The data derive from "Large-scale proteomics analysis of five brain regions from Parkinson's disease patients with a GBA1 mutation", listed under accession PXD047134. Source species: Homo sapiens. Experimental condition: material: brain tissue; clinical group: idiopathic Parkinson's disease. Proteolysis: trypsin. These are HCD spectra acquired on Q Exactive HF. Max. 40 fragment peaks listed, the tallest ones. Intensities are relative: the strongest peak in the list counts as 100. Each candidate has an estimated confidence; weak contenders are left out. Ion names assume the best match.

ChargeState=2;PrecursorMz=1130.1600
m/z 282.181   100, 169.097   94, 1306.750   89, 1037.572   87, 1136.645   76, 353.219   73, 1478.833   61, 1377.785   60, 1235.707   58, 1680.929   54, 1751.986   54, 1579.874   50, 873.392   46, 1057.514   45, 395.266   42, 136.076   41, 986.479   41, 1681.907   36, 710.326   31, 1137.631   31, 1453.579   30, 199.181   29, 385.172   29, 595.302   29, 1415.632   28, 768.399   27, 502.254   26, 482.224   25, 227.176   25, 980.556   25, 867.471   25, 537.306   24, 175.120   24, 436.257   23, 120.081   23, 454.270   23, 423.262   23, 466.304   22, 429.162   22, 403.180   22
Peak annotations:
  423.262 y3
  768.399 y6
  867.471 y7
  980.556 y8
  1037.572 y9
  1136.645 y10
  1235.707 y11
  1306.750 y12
  1377.785 y13
  1478.833 y14
  1579.874 y15
  1680.929 y16
  227.176 b2
  395.266 b4
  199.181 a2
  169.097 internal PA
  282.181 internal IPA
  353.219 internal PAIA
  454.270 internal PAIAT
  136.076 immonium Y
First choice: IIPAIATTTAAVVGLVCLELYK (very strong, 99%)
Mods: none | Molecular formula: C105H179N23O29S | Error: +4.2 ppm | Cleavages seen: 14 of 21 | Protein's organism: Homo sapiens